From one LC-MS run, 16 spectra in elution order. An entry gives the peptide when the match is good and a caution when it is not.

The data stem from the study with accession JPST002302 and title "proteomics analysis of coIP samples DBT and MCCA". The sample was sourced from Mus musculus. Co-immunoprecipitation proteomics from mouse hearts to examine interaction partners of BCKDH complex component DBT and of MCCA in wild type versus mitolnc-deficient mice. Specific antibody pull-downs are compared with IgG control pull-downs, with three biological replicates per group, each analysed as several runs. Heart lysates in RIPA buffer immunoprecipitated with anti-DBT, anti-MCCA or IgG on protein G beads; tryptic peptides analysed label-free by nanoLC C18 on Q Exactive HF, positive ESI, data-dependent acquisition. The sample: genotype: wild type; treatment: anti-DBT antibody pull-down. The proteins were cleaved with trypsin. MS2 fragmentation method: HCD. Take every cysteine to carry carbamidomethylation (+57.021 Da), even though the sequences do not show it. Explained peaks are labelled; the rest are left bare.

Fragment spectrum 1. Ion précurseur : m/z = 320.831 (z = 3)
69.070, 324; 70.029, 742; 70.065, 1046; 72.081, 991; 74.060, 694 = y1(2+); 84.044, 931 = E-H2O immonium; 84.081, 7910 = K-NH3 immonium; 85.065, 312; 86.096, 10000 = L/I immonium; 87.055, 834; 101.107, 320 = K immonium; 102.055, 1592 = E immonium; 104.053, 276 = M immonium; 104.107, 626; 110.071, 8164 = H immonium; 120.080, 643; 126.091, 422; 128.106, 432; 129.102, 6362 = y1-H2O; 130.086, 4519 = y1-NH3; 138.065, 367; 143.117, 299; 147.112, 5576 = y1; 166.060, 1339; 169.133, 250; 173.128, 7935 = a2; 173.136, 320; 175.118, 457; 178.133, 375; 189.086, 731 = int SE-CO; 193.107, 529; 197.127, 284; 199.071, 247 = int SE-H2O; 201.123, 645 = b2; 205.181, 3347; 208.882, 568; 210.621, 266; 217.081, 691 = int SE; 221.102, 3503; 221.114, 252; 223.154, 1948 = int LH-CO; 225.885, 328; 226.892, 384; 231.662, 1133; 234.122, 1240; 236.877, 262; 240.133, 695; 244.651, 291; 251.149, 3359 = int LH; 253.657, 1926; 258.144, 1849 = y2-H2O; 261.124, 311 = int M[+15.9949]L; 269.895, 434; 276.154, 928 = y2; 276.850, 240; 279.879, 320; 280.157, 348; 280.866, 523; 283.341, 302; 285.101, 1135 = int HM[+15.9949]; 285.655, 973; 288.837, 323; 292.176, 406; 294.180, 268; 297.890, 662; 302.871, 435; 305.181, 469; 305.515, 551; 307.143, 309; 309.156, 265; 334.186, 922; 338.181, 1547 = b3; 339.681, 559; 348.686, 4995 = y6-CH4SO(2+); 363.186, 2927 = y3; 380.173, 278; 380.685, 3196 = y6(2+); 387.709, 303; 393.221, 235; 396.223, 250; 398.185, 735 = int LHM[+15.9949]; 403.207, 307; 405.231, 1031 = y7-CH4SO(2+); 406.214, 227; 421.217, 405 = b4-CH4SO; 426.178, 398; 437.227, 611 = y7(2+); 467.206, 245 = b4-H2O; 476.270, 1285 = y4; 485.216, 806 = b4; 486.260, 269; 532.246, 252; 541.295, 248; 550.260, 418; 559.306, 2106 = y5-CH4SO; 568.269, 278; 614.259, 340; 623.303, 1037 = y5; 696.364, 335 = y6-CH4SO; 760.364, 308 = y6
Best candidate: SLHM[+15.9949]LSEK - high
Modifications: oxidation on M4
Elemental formula: C40H69N11O14S
Cleavages seen: 7 of 7
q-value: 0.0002
Organism: Mus musculus
Neutral mass: 959.471 Da

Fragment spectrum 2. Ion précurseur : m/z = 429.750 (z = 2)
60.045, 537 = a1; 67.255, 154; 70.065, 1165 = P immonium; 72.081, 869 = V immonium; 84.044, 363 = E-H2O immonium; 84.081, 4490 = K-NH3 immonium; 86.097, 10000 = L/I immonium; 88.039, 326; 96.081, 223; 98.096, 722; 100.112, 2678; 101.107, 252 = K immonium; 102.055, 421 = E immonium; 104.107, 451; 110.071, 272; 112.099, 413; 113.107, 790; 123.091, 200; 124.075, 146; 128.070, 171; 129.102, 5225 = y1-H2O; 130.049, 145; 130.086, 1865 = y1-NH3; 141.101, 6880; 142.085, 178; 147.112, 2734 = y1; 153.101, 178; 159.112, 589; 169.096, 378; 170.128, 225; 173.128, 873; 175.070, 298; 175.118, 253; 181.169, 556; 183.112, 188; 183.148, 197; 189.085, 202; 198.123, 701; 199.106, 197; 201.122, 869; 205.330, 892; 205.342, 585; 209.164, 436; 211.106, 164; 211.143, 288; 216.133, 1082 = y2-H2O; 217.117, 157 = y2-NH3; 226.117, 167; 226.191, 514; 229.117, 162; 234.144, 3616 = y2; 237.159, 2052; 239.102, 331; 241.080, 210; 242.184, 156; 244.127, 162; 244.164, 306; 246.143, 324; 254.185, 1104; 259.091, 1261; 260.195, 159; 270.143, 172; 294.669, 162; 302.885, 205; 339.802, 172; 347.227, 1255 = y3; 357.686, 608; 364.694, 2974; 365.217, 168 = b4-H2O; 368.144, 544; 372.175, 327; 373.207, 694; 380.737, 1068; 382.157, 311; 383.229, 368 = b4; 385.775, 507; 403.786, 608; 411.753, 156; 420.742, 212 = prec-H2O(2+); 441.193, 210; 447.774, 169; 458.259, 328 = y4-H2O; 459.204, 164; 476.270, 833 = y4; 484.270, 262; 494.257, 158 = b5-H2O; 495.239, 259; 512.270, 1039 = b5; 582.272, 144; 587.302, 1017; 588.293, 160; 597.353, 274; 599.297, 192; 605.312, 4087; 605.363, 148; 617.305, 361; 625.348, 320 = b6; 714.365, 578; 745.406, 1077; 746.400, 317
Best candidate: SPVVELSK - fairly high
Modifications: none
Elemental formula: C38H67N9O13
Cleavages seen: 4 of 7
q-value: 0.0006
Organism: Mus musculus
Neutral mass: 857.485 Da

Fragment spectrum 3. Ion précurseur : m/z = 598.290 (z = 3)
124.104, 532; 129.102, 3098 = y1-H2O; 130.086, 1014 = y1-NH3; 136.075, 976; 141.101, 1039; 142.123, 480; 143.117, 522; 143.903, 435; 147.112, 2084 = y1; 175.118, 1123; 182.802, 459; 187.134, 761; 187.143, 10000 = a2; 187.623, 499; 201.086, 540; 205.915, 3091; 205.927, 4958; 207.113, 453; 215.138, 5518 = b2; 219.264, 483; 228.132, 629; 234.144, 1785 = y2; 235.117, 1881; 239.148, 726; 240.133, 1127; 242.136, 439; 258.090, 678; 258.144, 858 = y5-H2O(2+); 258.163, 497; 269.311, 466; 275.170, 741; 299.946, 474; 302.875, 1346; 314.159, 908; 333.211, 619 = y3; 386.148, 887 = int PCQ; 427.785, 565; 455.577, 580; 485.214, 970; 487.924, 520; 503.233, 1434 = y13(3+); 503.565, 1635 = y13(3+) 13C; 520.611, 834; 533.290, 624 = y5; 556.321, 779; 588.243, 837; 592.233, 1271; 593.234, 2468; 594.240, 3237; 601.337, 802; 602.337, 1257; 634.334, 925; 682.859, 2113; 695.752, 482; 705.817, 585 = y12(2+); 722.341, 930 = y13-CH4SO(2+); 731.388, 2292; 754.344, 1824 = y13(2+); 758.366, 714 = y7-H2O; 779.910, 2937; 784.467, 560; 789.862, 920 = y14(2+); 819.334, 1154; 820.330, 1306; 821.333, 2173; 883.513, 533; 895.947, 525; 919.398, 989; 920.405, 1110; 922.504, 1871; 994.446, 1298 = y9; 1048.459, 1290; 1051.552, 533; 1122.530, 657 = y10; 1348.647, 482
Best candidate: TIAPCQKAM[+15.9949]QDAEVSK - high
Modifications: oxidation on M9
Elemental formula: C73H125N21O27S2
Cleavages seen: 9 of 15
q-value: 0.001
Organism: Mus musculus
Neutral mass: 1791.848 Da

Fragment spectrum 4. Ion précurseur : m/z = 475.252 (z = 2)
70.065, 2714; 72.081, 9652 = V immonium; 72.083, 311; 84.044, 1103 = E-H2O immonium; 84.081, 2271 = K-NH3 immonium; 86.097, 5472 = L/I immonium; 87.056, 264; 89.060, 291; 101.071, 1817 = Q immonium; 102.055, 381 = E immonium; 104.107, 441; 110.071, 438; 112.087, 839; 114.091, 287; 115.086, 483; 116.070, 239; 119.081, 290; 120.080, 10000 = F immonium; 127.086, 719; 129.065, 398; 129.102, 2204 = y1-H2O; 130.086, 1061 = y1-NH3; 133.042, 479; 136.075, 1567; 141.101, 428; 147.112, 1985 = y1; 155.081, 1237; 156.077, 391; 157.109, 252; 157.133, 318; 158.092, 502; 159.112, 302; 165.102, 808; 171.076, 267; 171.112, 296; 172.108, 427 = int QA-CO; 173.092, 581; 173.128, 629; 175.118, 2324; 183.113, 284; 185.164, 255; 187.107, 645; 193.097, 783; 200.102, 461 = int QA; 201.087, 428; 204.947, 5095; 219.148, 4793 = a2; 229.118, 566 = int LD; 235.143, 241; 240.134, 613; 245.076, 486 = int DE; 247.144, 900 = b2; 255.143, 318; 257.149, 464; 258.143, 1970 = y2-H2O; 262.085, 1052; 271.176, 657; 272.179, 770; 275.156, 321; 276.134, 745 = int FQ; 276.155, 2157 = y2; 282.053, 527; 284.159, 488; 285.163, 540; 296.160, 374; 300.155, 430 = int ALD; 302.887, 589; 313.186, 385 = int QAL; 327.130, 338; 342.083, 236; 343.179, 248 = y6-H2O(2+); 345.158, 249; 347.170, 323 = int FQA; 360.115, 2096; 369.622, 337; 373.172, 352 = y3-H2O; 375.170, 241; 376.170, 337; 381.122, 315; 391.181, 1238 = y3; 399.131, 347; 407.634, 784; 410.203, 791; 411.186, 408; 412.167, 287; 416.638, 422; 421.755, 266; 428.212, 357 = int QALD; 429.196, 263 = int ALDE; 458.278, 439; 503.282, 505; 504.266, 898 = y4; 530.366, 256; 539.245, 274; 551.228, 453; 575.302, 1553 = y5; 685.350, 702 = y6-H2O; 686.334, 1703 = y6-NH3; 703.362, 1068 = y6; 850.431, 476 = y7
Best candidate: VFQALDEK - high
Modifications: none
Elemental formula: C43H68N10O14
Cleavages seen: 7 of 7
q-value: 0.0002
Neutral mass: 948.489 Da

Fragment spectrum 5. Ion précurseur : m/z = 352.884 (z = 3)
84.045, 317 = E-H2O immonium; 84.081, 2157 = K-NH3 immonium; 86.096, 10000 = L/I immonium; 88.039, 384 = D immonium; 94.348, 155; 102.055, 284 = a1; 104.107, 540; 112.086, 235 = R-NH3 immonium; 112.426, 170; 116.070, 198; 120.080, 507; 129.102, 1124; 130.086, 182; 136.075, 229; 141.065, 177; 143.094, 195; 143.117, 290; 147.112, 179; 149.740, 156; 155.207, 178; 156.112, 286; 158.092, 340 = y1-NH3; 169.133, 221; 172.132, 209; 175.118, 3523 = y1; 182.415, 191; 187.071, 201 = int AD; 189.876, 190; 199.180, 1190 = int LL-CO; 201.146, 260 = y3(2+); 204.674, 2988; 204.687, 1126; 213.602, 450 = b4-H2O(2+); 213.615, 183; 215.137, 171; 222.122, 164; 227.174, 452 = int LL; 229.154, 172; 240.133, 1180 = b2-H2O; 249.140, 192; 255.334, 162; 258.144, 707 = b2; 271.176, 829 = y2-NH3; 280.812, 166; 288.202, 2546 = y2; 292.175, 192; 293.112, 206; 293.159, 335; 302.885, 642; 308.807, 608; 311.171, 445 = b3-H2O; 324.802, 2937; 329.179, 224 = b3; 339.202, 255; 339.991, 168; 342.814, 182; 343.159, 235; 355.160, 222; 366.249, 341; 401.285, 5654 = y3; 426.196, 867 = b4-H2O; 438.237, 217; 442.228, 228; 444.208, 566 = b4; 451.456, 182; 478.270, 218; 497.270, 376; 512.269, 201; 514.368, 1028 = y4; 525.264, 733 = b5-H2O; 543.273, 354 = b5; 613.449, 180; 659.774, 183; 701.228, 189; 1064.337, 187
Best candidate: EKADVLLLR - high
Modifications: none
Elemental formula: C47H85N13O14
Cleavages seen: 7 of 8
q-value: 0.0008
Organism: Mus musculus
Neutral mass: 1055.630 Da

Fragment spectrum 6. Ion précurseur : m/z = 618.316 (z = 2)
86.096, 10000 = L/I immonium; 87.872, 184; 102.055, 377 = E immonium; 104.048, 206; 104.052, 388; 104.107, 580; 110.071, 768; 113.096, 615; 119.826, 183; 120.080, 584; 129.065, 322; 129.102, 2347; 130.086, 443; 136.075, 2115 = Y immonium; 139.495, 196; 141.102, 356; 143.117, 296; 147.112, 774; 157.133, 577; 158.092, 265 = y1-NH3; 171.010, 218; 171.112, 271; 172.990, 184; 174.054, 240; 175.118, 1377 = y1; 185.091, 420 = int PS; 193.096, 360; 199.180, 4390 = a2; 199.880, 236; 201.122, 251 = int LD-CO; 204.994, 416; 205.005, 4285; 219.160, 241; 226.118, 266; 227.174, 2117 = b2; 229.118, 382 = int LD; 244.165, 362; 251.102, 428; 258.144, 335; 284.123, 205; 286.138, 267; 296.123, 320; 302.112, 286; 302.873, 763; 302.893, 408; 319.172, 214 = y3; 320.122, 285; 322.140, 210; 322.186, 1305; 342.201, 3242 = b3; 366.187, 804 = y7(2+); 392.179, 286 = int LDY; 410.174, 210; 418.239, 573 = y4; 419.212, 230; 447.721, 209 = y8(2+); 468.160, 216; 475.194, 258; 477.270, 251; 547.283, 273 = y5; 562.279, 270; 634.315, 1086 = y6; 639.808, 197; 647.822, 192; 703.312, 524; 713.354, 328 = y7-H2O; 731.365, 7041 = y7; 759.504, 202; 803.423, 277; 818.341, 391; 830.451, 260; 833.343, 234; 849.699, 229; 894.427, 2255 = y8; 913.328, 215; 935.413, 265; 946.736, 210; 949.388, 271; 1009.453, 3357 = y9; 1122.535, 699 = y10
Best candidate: ILDYPSEVSGR - high
Modifications: none
Elemental formula: C54H86N14O19
Cleavages seen: 9 of 10
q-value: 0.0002
Organism: Mus musculus
Neutral mass: 1234.617 Da

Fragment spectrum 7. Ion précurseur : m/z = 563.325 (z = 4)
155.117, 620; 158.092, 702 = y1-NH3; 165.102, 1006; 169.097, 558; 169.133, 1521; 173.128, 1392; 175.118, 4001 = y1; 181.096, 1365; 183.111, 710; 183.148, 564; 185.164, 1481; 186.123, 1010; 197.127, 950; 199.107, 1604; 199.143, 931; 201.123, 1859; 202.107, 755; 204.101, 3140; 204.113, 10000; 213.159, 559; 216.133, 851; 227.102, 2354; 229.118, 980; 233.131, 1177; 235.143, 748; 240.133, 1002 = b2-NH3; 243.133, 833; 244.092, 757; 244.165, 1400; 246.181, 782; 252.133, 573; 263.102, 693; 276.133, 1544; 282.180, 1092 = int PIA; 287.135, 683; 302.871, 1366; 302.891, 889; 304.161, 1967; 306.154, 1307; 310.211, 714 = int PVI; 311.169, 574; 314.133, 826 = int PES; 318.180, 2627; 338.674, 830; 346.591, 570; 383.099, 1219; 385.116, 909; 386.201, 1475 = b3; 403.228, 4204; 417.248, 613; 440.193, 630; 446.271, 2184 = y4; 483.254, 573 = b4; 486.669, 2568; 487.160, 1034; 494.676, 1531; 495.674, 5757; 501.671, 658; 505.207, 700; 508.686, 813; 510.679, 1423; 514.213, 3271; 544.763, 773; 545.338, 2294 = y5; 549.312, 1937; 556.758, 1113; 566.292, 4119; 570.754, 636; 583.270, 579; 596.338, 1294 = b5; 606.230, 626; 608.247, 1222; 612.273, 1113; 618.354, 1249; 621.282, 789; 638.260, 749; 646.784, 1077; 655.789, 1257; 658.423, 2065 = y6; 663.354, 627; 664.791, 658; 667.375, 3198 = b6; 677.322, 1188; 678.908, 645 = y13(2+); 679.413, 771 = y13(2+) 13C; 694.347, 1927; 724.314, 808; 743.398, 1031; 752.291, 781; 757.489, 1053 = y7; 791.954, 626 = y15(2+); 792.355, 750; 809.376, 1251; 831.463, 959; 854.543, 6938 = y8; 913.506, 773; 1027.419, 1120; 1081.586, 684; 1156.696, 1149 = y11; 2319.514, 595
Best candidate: KQEPIAPESISSKPVIVTGLR selected as M+1 - fairly high
Modifications: none
Elemental formula: C100H173N27O31
Cleavages seen: 12 of 20
Neutral mass: 2249.271 Da (M+1 peak)

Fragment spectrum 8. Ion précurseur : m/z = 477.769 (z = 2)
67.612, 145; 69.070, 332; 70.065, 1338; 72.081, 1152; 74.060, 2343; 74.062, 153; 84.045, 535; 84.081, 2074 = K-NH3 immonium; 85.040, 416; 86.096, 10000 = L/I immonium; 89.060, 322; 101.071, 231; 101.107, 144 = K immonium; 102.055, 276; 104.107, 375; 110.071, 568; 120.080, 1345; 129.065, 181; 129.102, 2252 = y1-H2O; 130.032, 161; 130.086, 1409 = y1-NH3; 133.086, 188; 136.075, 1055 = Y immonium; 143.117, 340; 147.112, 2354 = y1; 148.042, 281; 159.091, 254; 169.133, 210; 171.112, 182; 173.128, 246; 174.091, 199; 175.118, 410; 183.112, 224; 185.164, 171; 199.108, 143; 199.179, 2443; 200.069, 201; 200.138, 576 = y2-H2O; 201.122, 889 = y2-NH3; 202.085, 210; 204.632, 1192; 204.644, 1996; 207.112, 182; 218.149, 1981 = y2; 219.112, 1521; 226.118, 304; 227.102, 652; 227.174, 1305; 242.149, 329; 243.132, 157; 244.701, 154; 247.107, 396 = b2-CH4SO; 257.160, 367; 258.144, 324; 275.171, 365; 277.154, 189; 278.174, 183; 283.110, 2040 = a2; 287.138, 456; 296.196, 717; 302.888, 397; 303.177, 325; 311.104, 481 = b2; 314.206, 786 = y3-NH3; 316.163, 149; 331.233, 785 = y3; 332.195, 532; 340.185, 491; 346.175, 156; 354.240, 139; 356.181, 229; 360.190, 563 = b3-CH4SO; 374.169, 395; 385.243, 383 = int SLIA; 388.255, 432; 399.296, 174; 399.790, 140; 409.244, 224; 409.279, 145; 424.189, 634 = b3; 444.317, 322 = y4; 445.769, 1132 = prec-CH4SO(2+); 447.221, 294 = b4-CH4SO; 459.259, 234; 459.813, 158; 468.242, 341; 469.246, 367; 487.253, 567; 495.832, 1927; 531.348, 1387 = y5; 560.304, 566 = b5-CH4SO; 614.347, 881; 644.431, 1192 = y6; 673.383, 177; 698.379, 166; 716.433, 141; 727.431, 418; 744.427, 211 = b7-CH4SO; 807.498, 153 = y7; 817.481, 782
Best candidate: M[+15.9949]YLSLIAK - high
Modifications: oxidation on M1
Elemental formula: C44H75N9O12S
Cleavages seen: 7 of 7
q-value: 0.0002
Organism: Mus musculus
Neutral mass: 953.523 Da

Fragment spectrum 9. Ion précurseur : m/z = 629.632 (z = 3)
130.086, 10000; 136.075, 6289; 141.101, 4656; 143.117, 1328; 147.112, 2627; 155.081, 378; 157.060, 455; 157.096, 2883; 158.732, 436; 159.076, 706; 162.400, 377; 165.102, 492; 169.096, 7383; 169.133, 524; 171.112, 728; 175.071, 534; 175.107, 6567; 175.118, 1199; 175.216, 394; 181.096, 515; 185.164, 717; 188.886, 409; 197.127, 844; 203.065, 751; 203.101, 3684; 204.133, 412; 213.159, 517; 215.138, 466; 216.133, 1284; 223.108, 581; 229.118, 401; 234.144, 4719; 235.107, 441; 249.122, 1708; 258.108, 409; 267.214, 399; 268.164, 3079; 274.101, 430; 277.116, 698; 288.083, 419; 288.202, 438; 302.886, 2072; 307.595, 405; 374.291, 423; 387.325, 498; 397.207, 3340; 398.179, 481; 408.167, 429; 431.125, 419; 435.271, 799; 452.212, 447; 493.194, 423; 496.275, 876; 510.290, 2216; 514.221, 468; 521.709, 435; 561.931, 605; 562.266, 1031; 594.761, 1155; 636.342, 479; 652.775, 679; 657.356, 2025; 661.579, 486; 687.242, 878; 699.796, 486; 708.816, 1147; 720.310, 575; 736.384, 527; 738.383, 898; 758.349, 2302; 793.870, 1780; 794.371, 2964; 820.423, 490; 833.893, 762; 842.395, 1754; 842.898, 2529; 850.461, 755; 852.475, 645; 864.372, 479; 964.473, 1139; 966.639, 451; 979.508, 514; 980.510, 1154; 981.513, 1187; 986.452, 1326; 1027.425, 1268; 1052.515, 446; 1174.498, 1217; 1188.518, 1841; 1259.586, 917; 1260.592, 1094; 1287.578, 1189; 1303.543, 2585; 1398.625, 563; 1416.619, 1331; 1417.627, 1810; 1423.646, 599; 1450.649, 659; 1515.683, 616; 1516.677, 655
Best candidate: unknown
Neutral mass: 1885.874 Da

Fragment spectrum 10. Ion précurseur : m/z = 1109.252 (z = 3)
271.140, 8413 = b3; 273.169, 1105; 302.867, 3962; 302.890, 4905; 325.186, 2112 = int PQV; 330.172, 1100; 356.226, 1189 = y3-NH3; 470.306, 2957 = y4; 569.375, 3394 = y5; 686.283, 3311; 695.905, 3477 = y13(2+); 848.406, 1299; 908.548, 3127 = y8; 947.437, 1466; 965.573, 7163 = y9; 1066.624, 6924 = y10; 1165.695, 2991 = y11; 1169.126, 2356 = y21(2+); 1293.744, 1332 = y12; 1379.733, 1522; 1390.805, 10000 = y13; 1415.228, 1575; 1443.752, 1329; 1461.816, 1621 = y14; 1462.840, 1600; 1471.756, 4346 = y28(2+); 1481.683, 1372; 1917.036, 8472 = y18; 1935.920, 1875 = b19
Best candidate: GVNIGGAGSYIYEKPQTEAPQVTGPIEVPVVR - fairly high
Modifications: none
Elemental formula: C149H237N39O47
Cleavages seen: 13 of 31
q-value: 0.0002
Organism: Mus musculus
Neutral mass: 3324.734 Da

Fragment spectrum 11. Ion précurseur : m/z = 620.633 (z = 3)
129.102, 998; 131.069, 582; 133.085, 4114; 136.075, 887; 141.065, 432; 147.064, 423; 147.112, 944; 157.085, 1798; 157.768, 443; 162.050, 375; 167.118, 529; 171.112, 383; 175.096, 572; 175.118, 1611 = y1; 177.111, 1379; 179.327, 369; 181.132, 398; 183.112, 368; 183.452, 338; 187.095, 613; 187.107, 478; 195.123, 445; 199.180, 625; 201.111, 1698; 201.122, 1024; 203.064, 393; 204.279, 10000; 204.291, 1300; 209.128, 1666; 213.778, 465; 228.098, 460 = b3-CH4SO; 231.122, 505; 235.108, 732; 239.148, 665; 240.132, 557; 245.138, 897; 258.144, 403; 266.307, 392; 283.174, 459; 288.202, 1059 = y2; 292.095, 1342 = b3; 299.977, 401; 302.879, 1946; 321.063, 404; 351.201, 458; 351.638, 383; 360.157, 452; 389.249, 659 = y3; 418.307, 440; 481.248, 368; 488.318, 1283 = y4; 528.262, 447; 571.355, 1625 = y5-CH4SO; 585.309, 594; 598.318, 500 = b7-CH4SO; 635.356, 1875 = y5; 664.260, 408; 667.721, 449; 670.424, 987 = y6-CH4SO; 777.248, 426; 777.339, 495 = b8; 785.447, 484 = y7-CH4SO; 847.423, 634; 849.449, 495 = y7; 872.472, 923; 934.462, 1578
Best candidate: SGM[+15.9949]ISGLDFSDVM[+15.9949]VTIR - fairly high
Modifications: oxidation on M3 and oxidation on M13
Elemental formula: C78H130N20O28S2
Cleavages seen: 8 of 16
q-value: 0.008
Organism: Mus musculus
Neutral mass: 1858.877 Da

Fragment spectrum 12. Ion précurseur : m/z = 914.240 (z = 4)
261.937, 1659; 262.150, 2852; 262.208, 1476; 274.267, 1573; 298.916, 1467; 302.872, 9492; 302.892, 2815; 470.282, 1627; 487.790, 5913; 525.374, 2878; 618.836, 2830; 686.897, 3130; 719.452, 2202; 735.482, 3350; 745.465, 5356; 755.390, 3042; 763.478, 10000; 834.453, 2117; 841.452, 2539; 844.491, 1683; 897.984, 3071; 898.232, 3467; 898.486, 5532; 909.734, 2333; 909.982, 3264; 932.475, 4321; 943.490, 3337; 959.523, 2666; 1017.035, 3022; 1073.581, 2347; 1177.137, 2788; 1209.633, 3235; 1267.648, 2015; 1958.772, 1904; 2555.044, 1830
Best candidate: none found
Neutral mass: 3652.931 Da

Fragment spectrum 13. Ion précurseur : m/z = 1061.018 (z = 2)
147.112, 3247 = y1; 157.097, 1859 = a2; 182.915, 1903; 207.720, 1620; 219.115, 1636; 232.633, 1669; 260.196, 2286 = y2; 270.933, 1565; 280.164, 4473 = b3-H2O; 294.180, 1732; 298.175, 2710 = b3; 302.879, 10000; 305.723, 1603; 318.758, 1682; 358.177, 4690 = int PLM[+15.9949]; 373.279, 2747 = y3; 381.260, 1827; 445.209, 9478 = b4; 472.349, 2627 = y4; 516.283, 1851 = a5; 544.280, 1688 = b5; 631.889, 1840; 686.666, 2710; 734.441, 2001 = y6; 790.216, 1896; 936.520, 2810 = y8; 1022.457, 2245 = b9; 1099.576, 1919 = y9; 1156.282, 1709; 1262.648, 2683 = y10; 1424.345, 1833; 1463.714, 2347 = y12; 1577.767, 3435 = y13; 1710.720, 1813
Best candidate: SPLM[+15.9949]VNSNYYAMDFVLIK - high
Modifications: oxidation on M4
Elemental formula: C97H149N21O28S2
Cleavages seen: 12 of 17
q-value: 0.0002
Organism: Mus musculus
Neutral mass: 2120.021 Da

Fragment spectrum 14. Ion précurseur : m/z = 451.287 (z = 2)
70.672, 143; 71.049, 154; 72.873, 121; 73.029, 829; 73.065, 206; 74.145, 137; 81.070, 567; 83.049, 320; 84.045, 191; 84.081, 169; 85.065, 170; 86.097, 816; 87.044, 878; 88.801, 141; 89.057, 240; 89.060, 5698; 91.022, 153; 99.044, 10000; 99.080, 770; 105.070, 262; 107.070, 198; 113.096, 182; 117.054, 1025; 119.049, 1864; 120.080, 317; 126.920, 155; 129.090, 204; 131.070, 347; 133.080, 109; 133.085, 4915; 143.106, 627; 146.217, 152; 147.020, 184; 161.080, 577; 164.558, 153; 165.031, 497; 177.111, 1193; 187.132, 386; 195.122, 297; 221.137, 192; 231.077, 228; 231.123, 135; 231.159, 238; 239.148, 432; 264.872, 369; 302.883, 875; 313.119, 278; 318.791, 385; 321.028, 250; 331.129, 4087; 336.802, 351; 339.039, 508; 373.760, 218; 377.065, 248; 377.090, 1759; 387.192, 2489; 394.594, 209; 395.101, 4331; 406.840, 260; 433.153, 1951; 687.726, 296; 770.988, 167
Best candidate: no reliable match
Neutral mass: 900.559 Da

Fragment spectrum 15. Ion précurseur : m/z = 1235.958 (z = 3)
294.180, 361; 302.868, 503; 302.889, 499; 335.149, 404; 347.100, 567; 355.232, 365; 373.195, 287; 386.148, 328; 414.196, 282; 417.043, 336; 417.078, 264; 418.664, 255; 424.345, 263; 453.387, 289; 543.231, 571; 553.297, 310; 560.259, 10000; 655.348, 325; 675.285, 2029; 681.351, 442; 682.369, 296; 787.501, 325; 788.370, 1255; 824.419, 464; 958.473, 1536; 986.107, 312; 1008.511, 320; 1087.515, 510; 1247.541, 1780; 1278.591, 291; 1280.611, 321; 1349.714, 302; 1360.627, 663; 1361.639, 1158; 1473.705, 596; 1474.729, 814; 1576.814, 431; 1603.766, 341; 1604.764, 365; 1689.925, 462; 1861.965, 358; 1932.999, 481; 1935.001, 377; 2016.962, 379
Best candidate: not identified
Neutral mass: 3704.852 Da

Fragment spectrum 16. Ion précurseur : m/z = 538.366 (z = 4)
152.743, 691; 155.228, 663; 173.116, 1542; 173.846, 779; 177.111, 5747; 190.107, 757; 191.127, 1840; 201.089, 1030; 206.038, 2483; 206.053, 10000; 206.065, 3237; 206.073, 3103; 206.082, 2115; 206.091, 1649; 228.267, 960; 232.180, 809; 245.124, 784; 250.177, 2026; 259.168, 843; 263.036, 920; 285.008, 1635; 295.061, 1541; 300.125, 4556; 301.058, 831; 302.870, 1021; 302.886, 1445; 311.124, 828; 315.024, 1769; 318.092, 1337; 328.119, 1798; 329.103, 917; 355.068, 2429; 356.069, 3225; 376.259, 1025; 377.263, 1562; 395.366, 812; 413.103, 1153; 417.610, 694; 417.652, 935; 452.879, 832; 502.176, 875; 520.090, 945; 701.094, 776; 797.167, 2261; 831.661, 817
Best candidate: no reliable match
Neutral mass: 2149.435 Da